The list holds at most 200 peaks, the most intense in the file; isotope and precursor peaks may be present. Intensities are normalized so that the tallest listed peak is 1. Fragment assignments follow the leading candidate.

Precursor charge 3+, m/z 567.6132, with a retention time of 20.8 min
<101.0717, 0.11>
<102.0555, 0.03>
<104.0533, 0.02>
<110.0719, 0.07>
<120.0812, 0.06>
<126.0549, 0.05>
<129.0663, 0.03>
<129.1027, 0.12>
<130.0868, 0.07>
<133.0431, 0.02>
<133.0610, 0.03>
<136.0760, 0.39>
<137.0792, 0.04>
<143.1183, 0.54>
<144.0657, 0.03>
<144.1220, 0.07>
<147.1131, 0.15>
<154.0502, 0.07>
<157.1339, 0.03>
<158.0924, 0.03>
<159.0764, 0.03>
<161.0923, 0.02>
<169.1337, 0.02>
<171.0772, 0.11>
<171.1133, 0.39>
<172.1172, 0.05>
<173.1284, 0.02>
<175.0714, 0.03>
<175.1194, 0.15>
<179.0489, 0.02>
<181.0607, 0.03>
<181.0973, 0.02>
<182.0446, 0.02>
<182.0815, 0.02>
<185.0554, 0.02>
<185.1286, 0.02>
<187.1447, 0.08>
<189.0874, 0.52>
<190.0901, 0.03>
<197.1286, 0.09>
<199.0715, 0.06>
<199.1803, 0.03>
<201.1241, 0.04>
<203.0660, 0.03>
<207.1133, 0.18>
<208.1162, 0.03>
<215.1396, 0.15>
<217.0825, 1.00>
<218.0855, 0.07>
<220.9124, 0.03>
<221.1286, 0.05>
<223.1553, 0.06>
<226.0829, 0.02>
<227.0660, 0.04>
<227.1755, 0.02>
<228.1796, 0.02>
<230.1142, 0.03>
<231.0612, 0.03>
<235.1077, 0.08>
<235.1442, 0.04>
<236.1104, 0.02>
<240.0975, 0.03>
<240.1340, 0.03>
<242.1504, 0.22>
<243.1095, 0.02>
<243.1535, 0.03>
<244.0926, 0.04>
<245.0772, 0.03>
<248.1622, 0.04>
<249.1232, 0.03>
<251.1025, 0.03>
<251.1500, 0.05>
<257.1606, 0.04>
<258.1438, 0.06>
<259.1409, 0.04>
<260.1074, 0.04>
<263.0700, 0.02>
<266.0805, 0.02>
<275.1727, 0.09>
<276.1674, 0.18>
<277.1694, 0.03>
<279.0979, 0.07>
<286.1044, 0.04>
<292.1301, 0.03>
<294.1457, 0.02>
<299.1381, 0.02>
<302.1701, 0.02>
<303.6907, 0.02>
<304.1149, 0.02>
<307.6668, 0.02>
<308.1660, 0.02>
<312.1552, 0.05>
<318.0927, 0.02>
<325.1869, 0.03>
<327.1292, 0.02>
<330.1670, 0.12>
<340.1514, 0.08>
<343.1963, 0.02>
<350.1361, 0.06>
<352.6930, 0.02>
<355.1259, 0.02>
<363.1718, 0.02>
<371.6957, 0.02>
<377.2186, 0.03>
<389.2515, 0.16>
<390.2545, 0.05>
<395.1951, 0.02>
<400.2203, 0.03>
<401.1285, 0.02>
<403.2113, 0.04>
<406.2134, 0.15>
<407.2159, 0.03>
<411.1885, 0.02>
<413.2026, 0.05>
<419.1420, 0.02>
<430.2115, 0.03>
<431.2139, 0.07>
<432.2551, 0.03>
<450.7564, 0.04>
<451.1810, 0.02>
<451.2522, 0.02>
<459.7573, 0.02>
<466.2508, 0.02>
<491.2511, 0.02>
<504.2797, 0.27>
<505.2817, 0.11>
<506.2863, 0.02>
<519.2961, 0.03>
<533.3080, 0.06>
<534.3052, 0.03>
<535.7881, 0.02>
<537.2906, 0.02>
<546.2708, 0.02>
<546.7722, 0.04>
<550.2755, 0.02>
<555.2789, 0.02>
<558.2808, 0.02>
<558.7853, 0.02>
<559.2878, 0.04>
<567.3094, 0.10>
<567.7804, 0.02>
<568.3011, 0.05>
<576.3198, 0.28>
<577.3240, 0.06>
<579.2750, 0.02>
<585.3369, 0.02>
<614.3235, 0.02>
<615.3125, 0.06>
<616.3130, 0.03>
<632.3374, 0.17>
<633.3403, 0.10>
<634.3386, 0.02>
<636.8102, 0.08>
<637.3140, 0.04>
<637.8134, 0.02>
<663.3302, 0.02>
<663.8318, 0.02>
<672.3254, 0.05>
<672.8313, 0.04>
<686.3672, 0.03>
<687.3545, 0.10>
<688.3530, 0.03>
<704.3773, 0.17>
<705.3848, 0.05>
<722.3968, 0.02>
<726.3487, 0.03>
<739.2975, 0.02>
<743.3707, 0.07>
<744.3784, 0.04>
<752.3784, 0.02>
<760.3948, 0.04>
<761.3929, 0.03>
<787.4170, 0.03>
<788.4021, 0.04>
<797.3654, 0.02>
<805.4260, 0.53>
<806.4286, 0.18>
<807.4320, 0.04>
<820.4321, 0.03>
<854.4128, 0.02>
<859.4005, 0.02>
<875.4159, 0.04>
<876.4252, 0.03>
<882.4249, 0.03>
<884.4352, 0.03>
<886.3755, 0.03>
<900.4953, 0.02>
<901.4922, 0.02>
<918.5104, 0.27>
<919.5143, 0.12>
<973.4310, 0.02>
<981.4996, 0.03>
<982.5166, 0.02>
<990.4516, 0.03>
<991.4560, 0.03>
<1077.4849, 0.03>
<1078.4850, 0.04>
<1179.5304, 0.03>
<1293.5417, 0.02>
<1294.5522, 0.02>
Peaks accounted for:
ion	m/z
y(1)	147.11
y(2)	248.16
y(5)	585.34
y(6)	722.40
y(7)	882.42
y(8)	981.50
y(8)^2+	491.25
y(9)^2+	555.28
y(10)^2+	636.81
y(11)^2+	672.33
b(2)	245.08
y(1)-18	129.10
y(1)-17	130.09
y(6)-18	704.38
y(6)-18^2+	352.69
y(9)-18^2+	546.27
y(9)-17^2+	546.77
y(11)-18^2+	663.33
b(2)-18	227.07
b(3)-18	340.15
b(4)-18	411.19
a(1)	102.06
a(2)	217.08
a(3)	330.17
internal SIT	302.17
Q immonium	101.07
H immonium	110.07
C(cam) immonium	133.04
Y immonium	136.08
Y immonium 13C	137.08
a(2) 13C	218.09
y(10)^2+ 13C	637.31
y(10)^2+ 13C2	637.81
y(11)-18^2+ 13C	663.83
y(11)^2+ 13C	672.83
y(6)-18 13C	705.38
Call: EDLAYQVC(cam)HHSITK (probable, 90%)
Molecular formula: C73H113N21O24S | Error: +11.1 ppm | Explained intensity: 25% | Backbone bonds with an ion: 10 of 13 | Observed mass: 1699.818 Da | Residues the ladder does not order: E1-D2, H10-I12
Probable co-eluting peptide: SEITQGLMQK, charge 2, m/z 567.80; its peaks: y(2) 275.17, y(3) 406.21, b(4) 431.21, y(4) 519.30, y(5) 576.32, y(7) 805.43, y(8) 918.51

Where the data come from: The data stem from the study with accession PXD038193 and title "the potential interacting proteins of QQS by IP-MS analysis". Sample: Arabidopsis thaliana. Experimental condition: material: anthers; time: flower stage 12-15; genotype: wild type; extract: anti-FLAG immunoprecipitation. For digestion, trypsin was used. Data were collected with HCD fragmentation on LTQ.